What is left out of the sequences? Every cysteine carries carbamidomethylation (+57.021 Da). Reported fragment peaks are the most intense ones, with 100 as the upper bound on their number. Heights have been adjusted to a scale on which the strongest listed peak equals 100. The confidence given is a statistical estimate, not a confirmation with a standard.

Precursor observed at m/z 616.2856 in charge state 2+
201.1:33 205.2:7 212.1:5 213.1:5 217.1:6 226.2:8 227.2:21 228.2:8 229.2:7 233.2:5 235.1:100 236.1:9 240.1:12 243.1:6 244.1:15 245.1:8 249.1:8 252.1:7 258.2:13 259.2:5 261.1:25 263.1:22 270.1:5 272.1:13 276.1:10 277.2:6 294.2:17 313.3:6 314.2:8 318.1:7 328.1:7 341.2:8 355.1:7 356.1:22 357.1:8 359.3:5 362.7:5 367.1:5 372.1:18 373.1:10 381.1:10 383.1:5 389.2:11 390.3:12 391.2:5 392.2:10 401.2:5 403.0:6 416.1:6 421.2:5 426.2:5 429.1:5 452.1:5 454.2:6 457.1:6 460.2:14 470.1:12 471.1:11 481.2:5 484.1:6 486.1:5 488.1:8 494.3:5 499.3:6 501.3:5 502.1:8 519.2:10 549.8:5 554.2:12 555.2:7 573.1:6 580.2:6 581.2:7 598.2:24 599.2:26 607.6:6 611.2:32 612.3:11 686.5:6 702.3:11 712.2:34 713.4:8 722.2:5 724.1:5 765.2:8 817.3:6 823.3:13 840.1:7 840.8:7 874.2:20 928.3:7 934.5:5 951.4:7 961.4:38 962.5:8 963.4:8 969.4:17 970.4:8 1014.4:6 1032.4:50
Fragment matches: 235.1 a2; 712.2 y6; 611.2 y5; 263.1 b2; 969.4 y8; 294.2 y2; 823.3 y7-NH3; 554.2 y4; 612.3 y5 iso1; 276.1 y2-H2O; 392.2 b3; 970.4 y8 iso1; 502.1 b4-H2O; 713.4 y6 iso1; 951.4 y8-H2O; 457.1 y3
Hits:
1. DFEQTGPYFK (near certain)
Mass error: +0.8 ppm | Share of listed intensity explained: 28% | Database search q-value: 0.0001 | Protein match: Laccase (cotA, P07788) | Protein positions: 126-135 | Observed mass: 1230.557 Da | Order not shown by the fragments: D1-F2, F9-K10

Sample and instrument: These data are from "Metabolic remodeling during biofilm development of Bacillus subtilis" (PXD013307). The sample under study is from Bacillus subtilis subsp. subtilis NCIB 3610 = ATCC 6051 = DSM 10. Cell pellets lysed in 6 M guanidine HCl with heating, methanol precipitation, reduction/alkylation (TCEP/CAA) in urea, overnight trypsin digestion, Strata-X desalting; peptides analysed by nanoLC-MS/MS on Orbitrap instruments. Recorded for this sample: strain: NCIB 3610; material: pellicle biofilm cells; time: 32 h. Proteolytic enzyme: trypsin. Note that fragmentation was by HCD. Fragment m/z values are accurate only to about 0.5.